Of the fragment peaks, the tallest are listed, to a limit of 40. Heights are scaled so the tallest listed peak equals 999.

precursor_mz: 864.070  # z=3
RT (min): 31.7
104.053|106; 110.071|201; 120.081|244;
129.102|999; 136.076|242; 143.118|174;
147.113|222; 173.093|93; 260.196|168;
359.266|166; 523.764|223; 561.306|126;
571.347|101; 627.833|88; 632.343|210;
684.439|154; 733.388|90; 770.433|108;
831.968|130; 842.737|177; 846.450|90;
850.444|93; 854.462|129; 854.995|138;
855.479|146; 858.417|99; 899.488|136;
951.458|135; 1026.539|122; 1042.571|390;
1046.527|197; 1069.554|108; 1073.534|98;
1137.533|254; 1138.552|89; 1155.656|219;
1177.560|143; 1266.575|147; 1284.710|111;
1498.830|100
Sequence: ATLKENLEM[+15.9949]MFEGETM[+15.9949]ANNEKK
ID confidence: 0.85
Mods: oxidation on M9 and oxidation on M16 | Formula: C107H176N28O40S3 | Intensity explained: 50% | Cleavages seen: 10 of 21 | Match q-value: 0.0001 | Protein's organism: Methanococcus maripaludis | Precursor neutral mass: 2589.188 Da | Order taken from the database: A1-T2, L3-L7, G13-E14, T15-A17, N18-K21
Ion assignments: 129.10: y1-H2O | 1137.53: y10 | 120.08: imm F | 523.76: b9++ | 147.11: y1 | 632.34: y5 | 1046.53: b9 | 842.74: parent-CH4SO+++ | 1266.58: y11 | 1177.56: b10 | 899.49: b8 | 951.46: y8 | 770.43: b7 | 104.05: imm M | 1073.53: y10-CH4SO | 173.09: b2

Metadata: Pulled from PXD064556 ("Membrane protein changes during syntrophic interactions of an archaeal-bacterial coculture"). Species listed for the study: Nitratidesulfovibrio vulgaris str. Hildenborough and Methanococcus maripaludis S2. Digest: trypsin. Acquired on Orbitrap Exploris 480 with HCD.